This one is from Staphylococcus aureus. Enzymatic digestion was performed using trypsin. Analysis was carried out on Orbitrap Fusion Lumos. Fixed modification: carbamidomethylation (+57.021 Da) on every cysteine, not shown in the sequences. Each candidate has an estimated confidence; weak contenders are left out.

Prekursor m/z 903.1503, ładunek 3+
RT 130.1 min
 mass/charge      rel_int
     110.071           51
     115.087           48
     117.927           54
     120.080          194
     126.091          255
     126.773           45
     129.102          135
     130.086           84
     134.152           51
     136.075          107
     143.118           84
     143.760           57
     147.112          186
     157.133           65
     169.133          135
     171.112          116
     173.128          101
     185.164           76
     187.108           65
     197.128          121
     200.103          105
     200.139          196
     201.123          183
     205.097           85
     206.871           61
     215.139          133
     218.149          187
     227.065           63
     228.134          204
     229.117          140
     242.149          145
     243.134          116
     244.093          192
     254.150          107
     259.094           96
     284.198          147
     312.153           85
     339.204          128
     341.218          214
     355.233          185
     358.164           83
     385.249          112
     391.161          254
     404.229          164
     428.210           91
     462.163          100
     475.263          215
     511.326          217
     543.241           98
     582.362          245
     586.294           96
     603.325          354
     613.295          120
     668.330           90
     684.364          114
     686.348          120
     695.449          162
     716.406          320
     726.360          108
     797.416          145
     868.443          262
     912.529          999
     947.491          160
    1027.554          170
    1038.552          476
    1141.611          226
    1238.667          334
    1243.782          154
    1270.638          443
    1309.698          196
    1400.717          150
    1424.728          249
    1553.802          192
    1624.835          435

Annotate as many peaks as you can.
  126.091 imm K(ac)-NH3
  129.102 y1-H2O
  130.086 y1-NH3
  143.118 imm K(ac)
  147.112 y1
  200.139 a2
  201.123 y2-NH3
  218.149 y2
  228.134 b2
  312.153 internal-DPV
  341.218 b3
  355.233 internal-LK[Acetyl]A
  404.229 y3
  428.210 internal-AIQD
  475.263 y4
  511.326 b4
  582.362 b5
  586.294 y5-NH3
  603.325 y5
  695.449 b6
  716.406 y6
  912.529 y8
  1027.554 y9
  1141.611 y10
  1270.638 y11

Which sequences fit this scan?
NLLK[Acetyl]AIQDVTGLEENDPVIQAWAK 90%

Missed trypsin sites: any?
None.

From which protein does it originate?
nitric oxide dioxygenase (CV021_03475, A0A7Z1SDG5), residues 101 to 124; it is shared, with other genes numbering 8.

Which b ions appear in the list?
b2, b3, b4, b5 and b6.

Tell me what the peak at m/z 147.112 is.
The ion at m/z 147.112 is y1, corresponding to the last residue (K), charge 1+.